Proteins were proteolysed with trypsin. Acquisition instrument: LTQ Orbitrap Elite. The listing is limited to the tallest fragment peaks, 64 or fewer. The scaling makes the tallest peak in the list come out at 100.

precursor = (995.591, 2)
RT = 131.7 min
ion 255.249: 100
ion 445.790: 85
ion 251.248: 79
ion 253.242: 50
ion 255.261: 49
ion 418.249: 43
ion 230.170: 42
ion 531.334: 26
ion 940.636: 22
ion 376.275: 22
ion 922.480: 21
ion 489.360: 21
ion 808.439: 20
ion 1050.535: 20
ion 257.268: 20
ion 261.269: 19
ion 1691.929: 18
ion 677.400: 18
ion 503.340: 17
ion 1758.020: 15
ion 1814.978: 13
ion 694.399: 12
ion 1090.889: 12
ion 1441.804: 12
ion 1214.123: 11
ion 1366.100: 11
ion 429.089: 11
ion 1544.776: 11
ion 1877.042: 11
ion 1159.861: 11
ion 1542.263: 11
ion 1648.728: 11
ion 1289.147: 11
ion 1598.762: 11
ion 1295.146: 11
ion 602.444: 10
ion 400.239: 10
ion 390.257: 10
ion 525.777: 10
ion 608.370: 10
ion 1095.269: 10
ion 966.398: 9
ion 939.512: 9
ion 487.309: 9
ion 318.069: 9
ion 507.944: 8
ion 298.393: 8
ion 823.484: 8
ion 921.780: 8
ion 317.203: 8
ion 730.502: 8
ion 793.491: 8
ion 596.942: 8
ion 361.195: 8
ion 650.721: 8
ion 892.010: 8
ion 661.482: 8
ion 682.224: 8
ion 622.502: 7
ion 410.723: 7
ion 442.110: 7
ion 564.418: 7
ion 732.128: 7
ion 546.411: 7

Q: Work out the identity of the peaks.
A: 376.28 is y1 +K(+229.16), 489.36 is y2 +L, 602.44 is y3 +L, 730.50 is y4 +Q, 940.64 is y6 +PI, 317.20 is b1 +(+229.16)-S, 418.25 is b2 +T, 531.33 is b3 +L, 694.40 is b4 +Y, 808.44 is b5 +N, 922.48 is b6 +N, 1050.54 is b7 +Q, 400.24 is b2-H2O, 390.26 is a2, 503.34 is a3, 230.17 is intact tag

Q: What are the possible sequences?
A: (+229.16)-STLYNNQPIQLLK(+229.16)
P(correct): 0.99

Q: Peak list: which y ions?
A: y1, y2, y3, y4 and y6.